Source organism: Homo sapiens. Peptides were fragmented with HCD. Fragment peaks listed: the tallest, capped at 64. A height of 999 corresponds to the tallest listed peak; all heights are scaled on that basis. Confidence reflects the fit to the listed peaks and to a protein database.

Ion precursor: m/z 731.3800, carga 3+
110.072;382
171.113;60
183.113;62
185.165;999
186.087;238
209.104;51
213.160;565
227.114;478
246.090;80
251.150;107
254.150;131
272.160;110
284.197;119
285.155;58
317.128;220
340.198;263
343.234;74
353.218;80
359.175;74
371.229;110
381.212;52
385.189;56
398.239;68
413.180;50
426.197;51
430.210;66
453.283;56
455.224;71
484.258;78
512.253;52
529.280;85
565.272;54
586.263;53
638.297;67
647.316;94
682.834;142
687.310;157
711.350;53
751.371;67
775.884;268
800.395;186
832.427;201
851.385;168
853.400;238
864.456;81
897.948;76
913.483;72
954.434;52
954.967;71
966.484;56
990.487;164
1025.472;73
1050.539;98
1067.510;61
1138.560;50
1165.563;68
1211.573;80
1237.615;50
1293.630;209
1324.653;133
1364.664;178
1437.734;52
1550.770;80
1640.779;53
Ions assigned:
- y2, 227.114
- y3, 340.198
- y4, 455.224
- y5, 586.263
- y6, 687.310
- y7, 800.395
- y8, 913.483
- y9, 1050.539
- y10, 1165.563
- y12, 1293.630
- y12++, 647.316
- y13, 1364.664
- y13++, 682.834
- y15, 1550.770
- y15++, 775.884
- y16++, 832.427
- y17++, 897.948
- y18++, 954.967
- y19++, 990.487
- b2, 213.160
- b3, 284.197
- b4, 398.239
- b5, 529.280
- y2-H2O, 209.104
- b4-NH3, 381.212
- b5-NH3, 512.253
- a2, 185.165
- internal VA, 171.113
- internal AN, 186.087
- internal NM, 246.090
- internal HI, 251.150
- internal VAN, 285.155
- internal ANM, 317.128
- internal NML, 359.175
- internal LSVA, 371.229
- internal ANML, 430.210
- imm. H, 110.072
Rank 1: LVANMLSVAGADHIITMDLHA (very high, 99%)
Formula: C95H158N26O29S2; Theoretical neutral mass: 2191.1129 Da; Intensity explained: 75%; Observed mass: 2191.118 Da